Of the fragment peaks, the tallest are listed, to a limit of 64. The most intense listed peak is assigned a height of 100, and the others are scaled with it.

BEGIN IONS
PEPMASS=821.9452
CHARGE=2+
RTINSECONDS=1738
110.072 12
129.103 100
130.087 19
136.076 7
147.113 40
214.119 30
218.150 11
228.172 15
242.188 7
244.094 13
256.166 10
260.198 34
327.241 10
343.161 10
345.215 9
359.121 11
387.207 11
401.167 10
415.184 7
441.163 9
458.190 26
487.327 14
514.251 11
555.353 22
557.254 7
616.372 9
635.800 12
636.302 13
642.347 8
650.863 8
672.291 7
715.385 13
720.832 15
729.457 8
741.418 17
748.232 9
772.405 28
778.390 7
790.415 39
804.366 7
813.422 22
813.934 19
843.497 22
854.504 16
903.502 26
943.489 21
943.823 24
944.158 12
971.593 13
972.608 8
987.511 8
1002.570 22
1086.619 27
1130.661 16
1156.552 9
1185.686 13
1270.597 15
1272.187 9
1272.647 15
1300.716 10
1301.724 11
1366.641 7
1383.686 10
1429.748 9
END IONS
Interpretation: VNEDVDKNLENILK (weak, 60%); or VNEDVDKNLENIIK (very weak, 30%)
These differ only by I and L, which have the same mass.
Measured neutral mass: 1641.876 Da
Ions assigned under the best match:
- 129.103: y1-H2O
- 147.113: y1
- 260.198: y2
- 214.119: b2
- 772.405: y13^2
- 1086.619: y9
- 458.190: b4
- 813.422: prec-NH3^2
- 843.497: y7
- 130.087: y1-NH3
- 1270.597: b11
- 487.327: y4
- 715.385: y12^2
- 244.094: int(NE)
- 636.302: b11^2+i
- 971.593: y8
- 1185.686: y10
- 635.800: b11^2
- 514.251: b9^2
- 1301.724: y11+i
- 359.121: int(NED)
- 1300.716: y11
- 343.161: b3
- 1383.686: b12
- 1156.552: b10
- 441.163: b4-NH3
- 616.372: y5
- 1429.748: y12
- 729.457: y6
- 642.347: y11-NH3^2
- 650.863: y11^2
- 557.254: b5
- 242.188: y2-H2O
- 1366.641: b12-NH3
- 672.291: b6

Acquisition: The study covers Nitratidesulfovibrio vulgaris str. Hildenborough and Methanococcus maripaludis S2. Sample conditions: treatment: monoculture; material: whole cells; medium: CCMA medium, anaerobic, 37 °C; time: stationary phase. Digestion protease: trypsin. Data were collected with HCD fragmentation on Orbitrap Exploris 480.